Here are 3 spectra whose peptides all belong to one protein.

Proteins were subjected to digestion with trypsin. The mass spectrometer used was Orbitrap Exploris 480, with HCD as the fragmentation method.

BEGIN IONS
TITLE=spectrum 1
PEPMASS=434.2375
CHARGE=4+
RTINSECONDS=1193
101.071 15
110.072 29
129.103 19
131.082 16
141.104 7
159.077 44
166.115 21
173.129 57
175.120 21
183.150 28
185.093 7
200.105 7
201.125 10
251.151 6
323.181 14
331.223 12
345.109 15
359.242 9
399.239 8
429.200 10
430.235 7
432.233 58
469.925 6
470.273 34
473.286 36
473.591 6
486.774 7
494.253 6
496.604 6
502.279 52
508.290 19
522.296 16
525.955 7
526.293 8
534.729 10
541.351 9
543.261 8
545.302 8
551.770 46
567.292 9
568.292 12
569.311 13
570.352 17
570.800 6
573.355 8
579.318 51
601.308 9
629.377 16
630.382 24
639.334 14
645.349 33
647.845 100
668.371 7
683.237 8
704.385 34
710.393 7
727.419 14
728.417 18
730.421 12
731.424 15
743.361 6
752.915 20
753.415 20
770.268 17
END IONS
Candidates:
1. TGAPIHNAIVWQDRR - 99%
Annotation:
mz,ion
101.071,immonium Q
110.072,immonium H
131.082,a(2)
159.077,b(2)
166.115,y(2) 2+
175.120,y(1)
251.151,internal IH
331.223,y(2)
430.235,y(6) 2+
432.233,y(10) 3+
469.925,y(11) 3+
486.774,y(7) 2+
502.279,y(12) 3+
522.296,y(8) 2+
525.955,y(13) 3+
526.293,y(13) 3+ 13C
570.800,y(9)-NH3 2+
579.318,y(9) 2+
639.334,y(10)-NH3 2+
647.845,y(10) 2+
704.385,y(11) 2+
743.361,y(5)-NH3
752.915,y(12) 2+
753.415,y(12) 2+ 13C
Probable second peptide in the scan: RIEAVTGVNALR, 3+, precursor 433.59. Ions: y(3) 359.242, b(3) 399.239, b(4) 470.273, y(4) 473.286, y(6) 629.377, b(7) 727.419, y(7) 730.421

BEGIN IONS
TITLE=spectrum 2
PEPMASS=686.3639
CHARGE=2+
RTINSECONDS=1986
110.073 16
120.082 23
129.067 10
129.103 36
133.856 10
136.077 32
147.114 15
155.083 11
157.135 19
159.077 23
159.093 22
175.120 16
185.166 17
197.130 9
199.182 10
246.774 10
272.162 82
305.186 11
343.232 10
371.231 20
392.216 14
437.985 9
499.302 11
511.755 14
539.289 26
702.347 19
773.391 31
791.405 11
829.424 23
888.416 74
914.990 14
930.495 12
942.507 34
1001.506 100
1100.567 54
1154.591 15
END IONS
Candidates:
1. TGLVIDAYFSGTK - 99%
Annotation:
mz,ion
120.082,immonium F
129.103,y(1)-H2O
136.077,immonium Y
147.114,y(1)
159.077,b(2)
272.162,b(3)
305.186,y(3)
371.231,b(4)
392.216,y(4)
539.289,y(5)
702.347,y(6)
773.391,y(7)
888.416,y(8)
1001.506,y(9)
1100.567,y(10)

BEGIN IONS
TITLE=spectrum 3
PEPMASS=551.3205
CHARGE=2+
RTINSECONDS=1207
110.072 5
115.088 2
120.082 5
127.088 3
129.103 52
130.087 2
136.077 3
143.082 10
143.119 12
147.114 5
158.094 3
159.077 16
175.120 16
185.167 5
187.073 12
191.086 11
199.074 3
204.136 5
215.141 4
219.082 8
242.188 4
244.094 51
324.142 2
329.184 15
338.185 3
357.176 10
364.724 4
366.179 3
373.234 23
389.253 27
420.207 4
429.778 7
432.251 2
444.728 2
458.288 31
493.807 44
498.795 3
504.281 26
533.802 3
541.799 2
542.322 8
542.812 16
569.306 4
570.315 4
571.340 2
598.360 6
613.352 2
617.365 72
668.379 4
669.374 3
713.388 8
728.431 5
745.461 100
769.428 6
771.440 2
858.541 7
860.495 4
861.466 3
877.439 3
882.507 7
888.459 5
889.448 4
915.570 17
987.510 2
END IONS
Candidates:
1. DAGIKLDTLR - 99%
Annotation:
mz,ion
158.094,y(1)-NH3
159.077,a(2)
175.120,y(1)
187.073,b(2)
215.141,internal TL
242.188,internal IK
244.094,b(3)
329.184,a(4)
357.176,b(4)
364.724,y(6)-NH3 2+
373.234,y(6) 2+
389.253,y(3)
429.778,y(7) 2+
458.288,y(8) 2+
493.807,y(9) 2+
504.281,y(4)
542.812,p-NH3 2+
598.360,b(6)
617.365,y(5)
713.388,b(7)
728.431,y(6)-NH3
745.461,y(6)
858.541,y(7)
915.570,y(8)
Probable second peptide in the scan: SMLTVHIDGK, 2+, precursor 550.80. Ions: y(1) 147.114, y(2) 204.136, b(2) 219.082, y(4) 432.251, y(5) 569.306, y(6) 668.379, y(7) 769.428, y(8) 882.507

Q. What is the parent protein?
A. Glycerol kinase (glpK, A0A4P6I2I3, Solidesulfovibrio carbinolicus).

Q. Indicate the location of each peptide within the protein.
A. TGAPIHNAIVWQDRR (92-106), TGLVIDAYFSGTK (127-139), DAGIKLDTLR (396-405).

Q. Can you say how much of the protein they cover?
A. The coverage comes to 38 of 497 residues, or 8%.